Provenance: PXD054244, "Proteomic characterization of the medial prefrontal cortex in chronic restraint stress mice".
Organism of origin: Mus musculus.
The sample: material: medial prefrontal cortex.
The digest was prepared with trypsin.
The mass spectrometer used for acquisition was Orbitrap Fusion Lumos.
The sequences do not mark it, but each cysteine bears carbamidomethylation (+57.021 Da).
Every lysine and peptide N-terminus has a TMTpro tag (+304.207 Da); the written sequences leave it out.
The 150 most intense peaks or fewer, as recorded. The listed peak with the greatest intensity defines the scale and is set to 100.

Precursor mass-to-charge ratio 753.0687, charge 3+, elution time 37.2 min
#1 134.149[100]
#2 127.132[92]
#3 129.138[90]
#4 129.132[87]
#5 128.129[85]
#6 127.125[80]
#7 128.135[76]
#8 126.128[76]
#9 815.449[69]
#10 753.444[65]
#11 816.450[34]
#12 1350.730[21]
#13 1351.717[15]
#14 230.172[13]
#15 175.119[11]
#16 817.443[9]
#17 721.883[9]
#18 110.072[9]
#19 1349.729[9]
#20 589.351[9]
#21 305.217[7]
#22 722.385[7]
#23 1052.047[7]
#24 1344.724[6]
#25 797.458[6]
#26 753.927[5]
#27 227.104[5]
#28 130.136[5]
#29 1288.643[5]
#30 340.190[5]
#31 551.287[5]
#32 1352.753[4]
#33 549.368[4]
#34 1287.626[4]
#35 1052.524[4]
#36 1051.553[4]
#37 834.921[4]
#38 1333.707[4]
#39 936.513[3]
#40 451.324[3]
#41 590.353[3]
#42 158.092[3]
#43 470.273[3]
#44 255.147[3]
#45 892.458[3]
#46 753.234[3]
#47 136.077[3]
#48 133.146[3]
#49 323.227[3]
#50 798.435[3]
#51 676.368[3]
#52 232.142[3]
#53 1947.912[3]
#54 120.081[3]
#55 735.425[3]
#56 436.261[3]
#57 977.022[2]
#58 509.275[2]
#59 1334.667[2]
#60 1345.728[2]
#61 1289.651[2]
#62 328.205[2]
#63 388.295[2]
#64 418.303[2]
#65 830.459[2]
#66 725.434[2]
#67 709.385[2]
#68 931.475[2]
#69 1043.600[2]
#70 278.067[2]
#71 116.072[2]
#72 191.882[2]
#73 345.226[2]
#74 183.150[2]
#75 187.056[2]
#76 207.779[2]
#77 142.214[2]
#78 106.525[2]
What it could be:
1. MDTNKEDPELMLGR (99%)
PTMs: only the fixed ones
Chemical formula: C83[13C]14H163N21[15N]4O31S2
Cleavages seen: 7 of 13
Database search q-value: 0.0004
Source protein: Serine/threonine-protein kinase mTOR (Mtor, Q9JLN9)
Position in protein: 1467-1480
Organism: Mus musculus
Observed mass: 2256.184 Da
Residues the ladder does not order: T3-D7, P8-E9, L10-M11
Matched peaks: reporter ion (134.149) | reporter ion (127.132) | reporter ion (129.138) | reporter ion (129.132) | reporter ion (128.129) | reporter ion (127.125) | reporter ion (128.135) | reporter ion (126.128) | y7 (815.449) | y7+i (816.450) | y1 (175.119) | b7^2 (721.883) | y5 (589.351) | cleaved tag (305.217) | b7^2+i (722.385) | reporter ion (130.136) | int. PEL (340.190) | b2 (551.287) | b9^2 (834.921) | y5+i (590.353) | y1-NH3 (158.092) | reporter ion (133.146) | y7-NH3 (798.435) | y2 (232.142) | b1 (436.261) | y3-NH3 (328.205) | y3 (345.226)